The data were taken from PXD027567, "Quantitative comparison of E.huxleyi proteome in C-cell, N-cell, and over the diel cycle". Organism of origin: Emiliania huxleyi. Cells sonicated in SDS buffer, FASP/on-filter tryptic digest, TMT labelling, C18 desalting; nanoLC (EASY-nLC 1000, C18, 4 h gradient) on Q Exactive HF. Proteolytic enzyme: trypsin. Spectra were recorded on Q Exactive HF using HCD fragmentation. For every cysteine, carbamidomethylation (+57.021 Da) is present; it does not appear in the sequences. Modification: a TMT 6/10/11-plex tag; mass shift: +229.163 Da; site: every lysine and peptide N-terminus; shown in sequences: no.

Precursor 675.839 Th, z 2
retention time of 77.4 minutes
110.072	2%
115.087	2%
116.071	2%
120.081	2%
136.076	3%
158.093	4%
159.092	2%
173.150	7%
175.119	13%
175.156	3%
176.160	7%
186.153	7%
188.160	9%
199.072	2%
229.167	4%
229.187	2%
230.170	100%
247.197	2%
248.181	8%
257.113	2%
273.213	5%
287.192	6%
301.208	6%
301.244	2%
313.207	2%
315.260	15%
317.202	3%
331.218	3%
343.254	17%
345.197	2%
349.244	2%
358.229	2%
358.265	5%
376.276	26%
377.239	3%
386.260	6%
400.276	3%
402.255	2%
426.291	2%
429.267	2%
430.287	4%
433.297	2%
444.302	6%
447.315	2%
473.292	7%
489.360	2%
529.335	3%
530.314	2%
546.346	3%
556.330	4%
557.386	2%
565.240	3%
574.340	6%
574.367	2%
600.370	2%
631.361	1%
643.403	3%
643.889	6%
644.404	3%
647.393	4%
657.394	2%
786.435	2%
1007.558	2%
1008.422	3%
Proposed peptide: LWAGETCER (confidence 98%)
Molecular formula: C55[13C]4H92N15[15N]O18S
Intensity explained: 45%
Cleavages seen: 6 of 8
Neutral mass: 1349.663 Da
Stretches of unproven order: T6-E8
Matched peaks:
mz,ion
158.09,y1-NH3
159.09,immonium W
175.12,y1
230.17,whole tag
315.26,a1
343.25,b1
529.34,b2
565.24,y4
600.37,b3
657.39,b4
786.44,b5
1008.42,y8